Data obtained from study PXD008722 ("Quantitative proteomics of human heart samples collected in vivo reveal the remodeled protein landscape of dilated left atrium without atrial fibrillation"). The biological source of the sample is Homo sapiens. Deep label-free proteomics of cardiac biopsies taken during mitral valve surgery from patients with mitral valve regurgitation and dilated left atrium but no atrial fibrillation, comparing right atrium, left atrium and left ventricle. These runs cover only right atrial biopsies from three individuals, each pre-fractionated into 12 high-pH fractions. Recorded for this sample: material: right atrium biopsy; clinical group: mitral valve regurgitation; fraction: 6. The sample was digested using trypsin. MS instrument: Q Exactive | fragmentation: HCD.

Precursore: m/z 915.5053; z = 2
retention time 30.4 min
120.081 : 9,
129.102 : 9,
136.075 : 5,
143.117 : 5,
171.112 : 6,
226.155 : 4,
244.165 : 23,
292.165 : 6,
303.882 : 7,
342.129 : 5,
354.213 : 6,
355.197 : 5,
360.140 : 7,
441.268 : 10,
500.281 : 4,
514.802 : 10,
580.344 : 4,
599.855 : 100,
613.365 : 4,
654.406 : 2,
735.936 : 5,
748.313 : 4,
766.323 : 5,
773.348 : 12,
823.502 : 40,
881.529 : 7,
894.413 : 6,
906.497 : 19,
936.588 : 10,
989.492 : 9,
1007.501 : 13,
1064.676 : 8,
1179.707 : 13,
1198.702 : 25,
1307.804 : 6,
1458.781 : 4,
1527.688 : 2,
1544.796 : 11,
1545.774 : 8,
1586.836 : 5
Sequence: ETEYKDKIPLLQQPK
Est. probability: 99%
Modified residues: none; Calculated mass: 1828.9935 Da; Error: +1.4 ppm; Bonds covered: 10 of 14; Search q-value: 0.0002; Protein match: Peptidyl-glycine alpha-amidating monooxygenase (PAM, P19021); Protein positions: 364-378; Observed mass: 1828.996 Da
Fragment ions:
129.102,y1-H2O
136.075,immonium Y
226.155,y2-H2O
244.165,y2
292.165,internal YK
342.129,b3-H2O
354.213,y3-H2O
355.197,y3-NH3
360.140,b3
500.281,y4
580.344,internal PLLQQ
613.365,y5
654.406,y11++
735.936,y12++
748.313,b6-H2O
766.323,b6
823.502,y7
894.413,b7
906.497,prec-H2O++
936.588,y8
989.492,b8-H2O
1007.501,b8
1064.676,y9
1179.707,y10
1307.804,y11
1458.781,b12
1586.836,b13